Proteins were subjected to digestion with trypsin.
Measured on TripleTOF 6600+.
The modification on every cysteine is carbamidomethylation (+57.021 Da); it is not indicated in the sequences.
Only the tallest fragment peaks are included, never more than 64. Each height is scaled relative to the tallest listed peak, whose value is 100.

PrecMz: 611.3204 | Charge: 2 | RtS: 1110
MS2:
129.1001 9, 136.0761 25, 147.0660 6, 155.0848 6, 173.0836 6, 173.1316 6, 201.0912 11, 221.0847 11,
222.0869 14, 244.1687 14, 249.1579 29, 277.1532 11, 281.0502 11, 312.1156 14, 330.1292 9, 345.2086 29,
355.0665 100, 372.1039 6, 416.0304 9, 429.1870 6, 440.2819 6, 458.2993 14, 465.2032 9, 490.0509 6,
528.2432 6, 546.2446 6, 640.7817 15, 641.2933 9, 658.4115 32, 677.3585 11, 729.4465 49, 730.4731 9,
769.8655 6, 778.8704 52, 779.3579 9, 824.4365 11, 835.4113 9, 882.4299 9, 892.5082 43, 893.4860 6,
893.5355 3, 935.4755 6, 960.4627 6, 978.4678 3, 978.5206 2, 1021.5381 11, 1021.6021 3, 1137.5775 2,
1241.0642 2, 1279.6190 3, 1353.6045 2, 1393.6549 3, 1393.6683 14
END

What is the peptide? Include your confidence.
EAEYASIITPK
ID confidence: confident

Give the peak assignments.
129.1001 → y(1)-18
136.0761 → Y immonium
244.1687 → y(2)
312.1156 → b(3)-18
330.1292 → b(3)
345.2086 → y(3)
440.2819 → y(4)-18
458.2993 → y(4)
658.4115 → y(6)
729.4465 → y(7)
892.5082 → y(8)
960.4627 → b(9)-18
978.4678 → b(9)
1021.5381 → y(9)

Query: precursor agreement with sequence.
That is an error of -2.1 ppm, since the calculated m/z is 611.3217.

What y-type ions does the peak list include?
y2, y3, y4, y6, y7, y8 and y9.

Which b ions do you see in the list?
b3 and b9.

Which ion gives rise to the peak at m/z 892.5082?
The signal at m/z 892.5082 is annotated y(8): the last 8 residues (YASIITPK), charge 1+.